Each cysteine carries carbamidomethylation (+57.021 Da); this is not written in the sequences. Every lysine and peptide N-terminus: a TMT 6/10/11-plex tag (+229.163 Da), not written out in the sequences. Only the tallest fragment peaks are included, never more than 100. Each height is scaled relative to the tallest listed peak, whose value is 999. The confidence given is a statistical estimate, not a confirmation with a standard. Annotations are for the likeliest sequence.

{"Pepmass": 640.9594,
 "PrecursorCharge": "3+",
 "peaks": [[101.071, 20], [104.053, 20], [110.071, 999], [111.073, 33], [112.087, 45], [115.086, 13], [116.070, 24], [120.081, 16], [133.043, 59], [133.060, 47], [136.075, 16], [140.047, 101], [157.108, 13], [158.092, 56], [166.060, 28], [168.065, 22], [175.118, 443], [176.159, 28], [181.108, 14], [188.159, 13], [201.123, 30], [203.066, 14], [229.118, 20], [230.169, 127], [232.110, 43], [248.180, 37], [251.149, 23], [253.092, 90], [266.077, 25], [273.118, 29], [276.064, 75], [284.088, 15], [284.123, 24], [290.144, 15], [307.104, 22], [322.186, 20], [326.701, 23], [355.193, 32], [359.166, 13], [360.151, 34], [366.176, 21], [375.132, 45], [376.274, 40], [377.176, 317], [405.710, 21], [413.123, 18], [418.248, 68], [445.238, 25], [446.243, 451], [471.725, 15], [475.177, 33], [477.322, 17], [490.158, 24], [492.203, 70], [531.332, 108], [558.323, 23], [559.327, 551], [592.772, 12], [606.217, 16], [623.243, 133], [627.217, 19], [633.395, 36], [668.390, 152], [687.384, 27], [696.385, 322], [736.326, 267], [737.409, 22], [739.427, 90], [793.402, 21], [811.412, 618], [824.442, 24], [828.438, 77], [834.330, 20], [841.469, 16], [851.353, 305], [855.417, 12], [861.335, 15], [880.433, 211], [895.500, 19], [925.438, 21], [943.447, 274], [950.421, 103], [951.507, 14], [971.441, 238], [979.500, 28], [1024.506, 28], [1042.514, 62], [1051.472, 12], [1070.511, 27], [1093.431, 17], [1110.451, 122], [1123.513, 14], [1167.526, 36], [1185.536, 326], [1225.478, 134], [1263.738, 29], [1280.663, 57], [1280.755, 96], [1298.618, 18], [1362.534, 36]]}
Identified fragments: immonium H 110.071, b5 811.412, b3 559.327, b2 446.243, y1 175.118, b8 1185.536, b4 696.385, y3 377.176, y7 851.353, a6 943.447, y6 736.326, b6 971.441, a4 668.390, y10 1225.478, y5 623.243, tag ion 230.169, y9 1110.451, a3 531.332, y8 950.421, int. HD 253.092, int. DC 276.064, y4 492.203, a2 418.248, a7 1042.514, immonium C(cam) 133.043, y1-17 158.092, immonium R-17 112.087, int. DCV 375.132, y11 1362.534, b8-18 1167.526, y3-17 360.151, y4-17 475.177, immonium H iso1 111.073, int. DL-28 201.123, y2-17 273.118, b7 1070.511, int. DCVD 490.158, int. IH 251.149, b5-18 793.402, int. IHD 366.176, int. DL 229.118, immonium M 104.053, y7-17 834.330, b9 1298.618, int. HDC 413.123, y9-17 1093.431, y5-17 606.217, y2 290.144, int. DS 203.066, y1-18 157.108, y3-18 359.166
First choice: SEIHDCVDLMDSDR (confident, 99%)
Mods: only the fixed ones
Molecular formula: C74[13C]4H126N21[15N]O30S2
Error: +0.4 ppm
Backbone bonds with an ion: 12 of 13
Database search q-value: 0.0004
Protein match: C2 domain-containing protein (NEMVEDRAFT_v1g242832, A7S4P7)
Protein positions: 740-753
Measured neutral mass: 1919.856 Da
Order not fixed by the main ion series: S1-E2

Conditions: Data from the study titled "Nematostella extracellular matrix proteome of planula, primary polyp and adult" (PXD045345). The sample is from Nematostella vectensis. Conditions of this sample: material: decellularized mesoglea (extracellular matrix). Digestion protease: trypsin. Spectrometer: Q Exactive.